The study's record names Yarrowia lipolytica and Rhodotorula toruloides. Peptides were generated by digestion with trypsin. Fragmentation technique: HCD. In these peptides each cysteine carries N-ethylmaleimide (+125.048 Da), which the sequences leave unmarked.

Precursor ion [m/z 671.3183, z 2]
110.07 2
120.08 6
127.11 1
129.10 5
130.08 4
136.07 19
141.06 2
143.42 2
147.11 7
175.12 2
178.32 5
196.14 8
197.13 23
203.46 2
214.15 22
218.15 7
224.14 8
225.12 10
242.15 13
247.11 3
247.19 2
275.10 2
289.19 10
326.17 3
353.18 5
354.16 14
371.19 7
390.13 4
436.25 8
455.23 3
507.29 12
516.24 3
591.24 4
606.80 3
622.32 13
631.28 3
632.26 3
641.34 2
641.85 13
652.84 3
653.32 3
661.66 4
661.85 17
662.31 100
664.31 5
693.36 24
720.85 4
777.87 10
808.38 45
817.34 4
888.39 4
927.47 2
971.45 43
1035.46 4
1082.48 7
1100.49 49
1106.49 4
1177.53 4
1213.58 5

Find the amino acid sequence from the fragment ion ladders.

Charge 2+ and m/z 671.3183 put the neutral mass of the precursor at 1340.622 Da.

The y-ion series, read from the C-terminus, with a start of 19.018 (water plus a proton):
y1 147.11: +128.09 = K
y2 218.15: +71.04 = A
y3 289.19: +71.04 = A
y4 436.25: +147.06 = F
y5 507.29: +71.04 = A
y6 622.32: +115.03 = D
y7 693.36: +71.04 = A
y8 808.38: +115.02 = D
y9 971.45: +163.07 = Y
y10 1100.49: +129.04 = E
y11 1213.58: +113.09 = L/I
From the end of the y ladder to the whole peptide (MH+): 128.05 = Q

From a start of one proton (1.007), the b ions read from the N-terminal end:
b2 242.15: +241.14 = a gap, perhaps L/I + Q
b3 371.19: +129.04 = E

The sequence assigned to this spectrum is QLEYDADAFAAK, and its computed mass is 1340.625 Da. Note that the steps do not separate L from I.

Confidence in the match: 0.99
Ions assigned: 662.31 = p-H2O++ | 1100.49 = y10 | 808.38 = y8 | 971.45 = y9 | 693.36 = y7 | 214.15 = a2 | 136.07 = imm Y | 354.16 = b3-NH3 | 242.15 = b2 | 622.32 = y6 | 507.29 = y5 | 225.12 = b2-NH3 | 289.19 = y3 | 224.14 = b2-H2O | 436.25 = y4 | 371.19 = b3 | 147.11 = y1 | 218.15 = y2 | 1082.48 = y10-H2O | 120.08 = imm F | 353.18 = b3-H2O | 1213.58 = y11 | 129.10 = y1-H2O | 817.34 = b7-H2O | 1106.49 = b10-H2O | 130.08 = y1-NH3 | 631.28 = b5-H2O | 516.24 = b4-H2O | 632.26 = b5-NH3